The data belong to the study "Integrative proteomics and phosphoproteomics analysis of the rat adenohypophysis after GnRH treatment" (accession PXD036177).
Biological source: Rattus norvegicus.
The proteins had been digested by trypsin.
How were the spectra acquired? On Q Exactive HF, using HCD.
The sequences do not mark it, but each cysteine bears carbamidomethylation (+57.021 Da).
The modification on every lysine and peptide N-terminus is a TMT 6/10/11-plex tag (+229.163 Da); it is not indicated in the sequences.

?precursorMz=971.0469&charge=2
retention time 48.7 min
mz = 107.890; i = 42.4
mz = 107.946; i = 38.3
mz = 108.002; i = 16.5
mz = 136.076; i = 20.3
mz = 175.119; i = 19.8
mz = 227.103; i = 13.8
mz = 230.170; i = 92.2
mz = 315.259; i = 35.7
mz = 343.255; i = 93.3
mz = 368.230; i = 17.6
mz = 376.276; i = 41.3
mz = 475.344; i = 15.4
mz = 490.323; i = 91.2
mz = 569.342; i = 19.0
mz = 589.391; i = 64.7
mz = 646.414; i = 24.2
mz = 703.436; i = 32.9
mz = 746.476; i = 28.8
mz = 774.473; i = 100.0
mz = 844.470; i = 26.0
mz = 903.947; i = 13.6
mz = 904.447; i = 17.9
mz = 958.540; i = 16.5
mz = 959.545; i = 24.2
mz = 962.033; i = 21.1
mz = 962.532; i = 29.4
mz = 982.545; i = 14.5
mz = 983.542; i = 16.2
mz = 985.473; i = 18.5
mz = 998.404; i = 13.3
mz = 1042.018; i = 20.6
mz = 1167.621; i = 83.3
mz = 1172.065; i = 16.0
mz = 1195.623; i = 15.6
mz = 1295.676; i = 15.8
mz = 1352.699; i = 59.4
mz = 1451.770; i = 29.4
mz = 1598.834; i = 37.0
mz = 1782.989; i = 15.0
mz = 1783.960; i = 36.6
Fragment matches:
175.119  y1 +R
569.342  y5
844.470  y7 +FQ
1167.621  y10 +PPE
1295.676  y12 +GA
1352.699  y13 +G
1451.770  y14 +V
1598.834  y15 +F
343.255  b1 +L
490.323  b2 +F
589.391  b3 +V
646.414  b4 +G
703.436  b5 +G
774.473  b6 +A
368.230  y3-17
315.259  a1
746.476  a6
962.033  parent-18^2+
962.532  parent-17^2+
227.103  PE internal
230.170  cleaved tag
ID: LFVGGAPPEFQPSPLR, 99%
PTMs: only the fixed ones
Elemental formula: C89[13C]4H142N21[15N]O23
Monoisotopic mass: 1940.0723 Da
Share of listed intensity explained: 69%
Bonds covered: 9 of 15
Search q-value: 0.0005